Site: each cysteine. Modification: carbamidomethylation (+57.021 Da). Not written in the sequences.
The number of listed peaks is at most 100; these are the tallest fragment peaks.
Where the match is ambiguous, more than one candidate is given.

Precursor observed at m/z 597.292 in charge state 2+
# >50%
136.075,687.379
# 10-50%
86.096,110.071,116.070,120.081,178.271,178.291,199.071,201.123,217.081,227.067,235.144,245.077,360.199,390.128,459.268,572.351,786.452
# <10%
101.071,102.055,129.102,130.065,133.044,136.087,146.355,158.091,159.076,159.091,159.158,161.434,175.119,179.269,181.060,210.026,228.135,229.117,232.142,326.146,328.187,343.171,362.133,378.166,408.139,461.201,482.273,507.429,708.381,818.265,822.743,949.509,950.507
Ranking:
1) EDYVDIVQGR [99%]
Monoisotopic mass: 1192.5724 Da; Matched intensity: 71%; Bond coverage: 8 of 9; Peptide ends: one end was not made by the enzyme
Fragment assignments:
- 175.119: y1
- 232.142: y2
- 360.199: y3
- 459.268: y4
- 572.351: y5
- 687.379: y6
- 786.452: y7
- 949.509: y8
- 245.077: b2
- 408.139: b3
- 158.091: y1-NH3
- 343.171: y3-NH3
- 227.067: b2-H2O
- 390.128: b3-H2O
- 102.055: a1
- 217.081: a2
- 201.123: DI-CO internal
- 228.135: VQ internal
- 229.117: DI internal
- 328.187: VDI internal
- 378.166: DYV internal
- 86.096: imm. L/I
- 101.071: imm. Q
- 136.075: imm. Y
- 950.507: y8 isotope

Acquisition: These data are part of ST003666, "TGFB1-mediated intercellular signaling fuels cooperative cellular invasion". This sample is of Homo sapiens origin. The study asks how leader and follower cell subpopulations, isolated from a collectively invading cancer cell population by image-guided selection (SaGA), communicate during cooperative invasion. Conditioned media from the two subpopulations were compared by label-free proteomics to define differences in their secreted proteins. Experimental condition: material: conditioned medium; strain: follower subpopulation. Protein cleavage by trypsin. Acquisition: HCD on Thermo Orbitrap Fusion Lumos Tribrid.